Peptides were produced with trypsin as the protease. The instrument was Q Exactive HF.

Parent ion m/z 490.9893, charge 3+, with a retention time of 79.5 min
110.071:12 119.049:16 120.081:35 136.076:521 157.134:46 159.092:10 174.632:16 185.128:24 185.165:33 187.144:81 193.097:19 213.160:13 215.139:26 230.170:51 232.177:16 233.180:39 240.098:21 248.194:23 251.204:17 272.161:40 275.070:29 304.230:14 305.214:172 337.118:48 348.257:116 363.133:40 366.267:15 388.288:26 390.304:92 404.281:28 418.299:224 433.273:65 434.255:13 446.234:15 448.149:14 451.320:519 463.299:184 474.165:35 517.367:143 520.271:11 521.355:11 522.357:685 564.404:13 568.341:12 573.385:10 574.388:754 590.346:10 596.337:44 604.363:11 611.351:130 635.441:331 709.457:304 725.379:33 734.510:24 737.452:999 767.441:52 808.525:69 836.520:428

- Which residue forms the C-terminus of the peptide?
  Lysine [K].

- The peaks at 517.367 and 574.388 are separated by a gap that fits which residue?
  The gap comes to 57.021. The residue that fits is glycine (G), residue mass 57.021.

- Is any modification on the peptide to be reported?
  The answer is yes: a TMTpro tag on the N-terminus and a TMTpro tag on K8.

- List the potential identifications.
  [TMTpro]-IVGYVLAK[TMTpro] [99%]

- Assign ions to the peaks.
  y1 451.320
y2 522.357
y3 635.441
y4 734.510
b1 418.299
b2 517.367
b3 574.388
b4 737.452
b5 836.520
a1 390.304
a4 709.457
a5 808.525
LA-CO internal 157.134
LA internal 185.128
VL-CO internal 185.165
VL internal 213.160
imm Y 136.076
cleaved tag 305.214

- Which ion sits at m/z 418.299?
  The ion b1 gives the peak at m/z 418.299; it corresponds to the first residue (I), charge 1+.

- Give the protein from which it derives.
  N-alpha-acetyltransferase 11 (Naa11, Q4V8K3), residues 52 to 59; it is shared, with other genes numbering 4.

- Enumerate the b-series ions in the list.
  b1, b2, b3, b4 and b5.